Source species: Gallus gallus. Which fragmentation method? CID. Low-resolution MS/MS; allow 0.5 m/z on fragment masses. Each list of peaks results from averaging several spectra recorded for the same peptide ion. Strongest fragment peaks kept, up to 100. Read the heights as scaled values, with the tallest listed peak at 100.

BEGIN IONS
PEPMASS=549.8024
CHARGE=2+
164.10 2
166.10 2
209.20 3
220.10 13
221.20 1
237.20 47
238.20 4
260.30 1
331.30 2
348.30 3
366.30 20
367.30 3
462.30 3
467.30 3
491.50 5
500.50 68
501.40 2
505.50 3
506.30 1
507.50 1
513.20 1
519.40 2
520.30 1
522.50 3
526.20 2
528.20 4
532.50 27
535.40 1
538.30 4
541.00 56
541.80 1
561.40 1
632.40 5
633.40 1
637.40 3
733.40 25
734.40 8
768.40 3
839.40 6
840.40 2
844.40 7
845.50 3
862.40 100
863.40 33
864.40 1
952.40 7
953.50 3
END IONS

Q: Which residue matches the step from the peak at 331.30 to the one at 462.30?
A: The two peaks differ by 131.00; this matches methionine (M), residue mass 131.04.

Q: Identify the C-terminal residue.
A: Lysine (K).

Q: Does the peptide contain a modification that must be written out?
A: Modifications to report: none.

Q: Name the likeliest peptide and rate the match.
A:
  VHETAVMALK, confident, 99%

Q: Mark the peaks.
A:
862.40  y8
500.50  y9++
541.00  precursor-H2O++
237.20  b2
863.40  y8 13C
733.40  y7
366.30  b3
220.10  b2-NH3
734.40  y7 13C
952.40  b9
844.40  y8-H2O
839.40  b8
632.40  y6
538.30  b5
462.30  y4
637.40  b6
348.30  b3-H2O
209.20  a2
953.50  b9 13C
768.40  b7
467.30  b4
840.40  b8 13C
331.30  y3
633.40  y6 13C

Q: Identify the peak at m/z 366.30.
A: For m/z 366.30, the assignment is b3: the first 3 residues (VHE), charge 1+.

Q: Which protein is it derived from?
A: Vitellogenin-1 (VTG1, P87498), residues 514 to 523.

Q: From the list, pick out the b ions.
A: b2, b3, b4, b5, b6, b7, b8 and b9.